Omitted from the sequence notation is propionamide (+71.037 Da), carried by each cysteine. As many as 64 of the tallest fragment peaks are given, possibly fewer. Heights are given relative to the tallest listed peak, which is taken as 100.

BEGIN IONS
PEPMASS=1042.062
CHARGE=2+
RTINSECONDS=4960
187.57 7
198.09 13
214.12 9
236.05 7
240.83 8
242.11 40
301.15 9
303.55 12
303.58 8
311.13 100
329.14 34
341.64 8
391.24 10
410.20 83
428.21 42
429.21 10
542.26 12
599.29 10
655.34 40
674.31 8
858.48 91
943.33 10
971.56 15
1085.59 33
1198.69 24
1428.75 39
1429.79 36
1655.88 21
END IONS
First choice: [+42.0106]-AQSVNITELNLPQLEMLK
Estimated probability: 0.99
Alternative assignments: nothing close
Mods: acetylation on the N-terminus
Formula: C91H155N23O30S
Bonds covered: 10 of 17
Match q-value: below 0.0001
Protein match: Prefoldin subunit 5 (PFDN5, Q8HYI9)
Location: 2-19
Observed mass: 2082.109 Da
Order not shown by the fragments: A1-Q2, T7-E8, P12-E15, M16-K18
Marked peaks: 311.13 = b(3)-H2O | 858.48 = y(7) | 410.20 = b(4)-H2O | 428.21 = b(4) | 655.34 = b(6) | 242.11 = b(2) | 329.14 = b(3) | 1085.59 = y(9) | 1198.69 = y(10) | 1655.88 = y(14) | 971.56 = y(8) | 542.26 = b(5) | 599.29 = PQLEM internal | 429.21 = QSVN internal | 391.24 = y(3) | 301.15 = a(3) | 214.12 = a(2)

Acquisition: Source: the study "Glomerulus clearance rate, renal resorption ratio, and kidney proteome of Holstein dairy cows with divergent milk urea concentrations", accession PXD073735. Species of origin: Bos taurus. The sample: strain: German Holstein; material: kidney cortex and medulla; medium: total mixed ration, 15% crude protein. The protein sample was treated with trypsin for digestion. Instrument of acquisition: Q Exactive HF.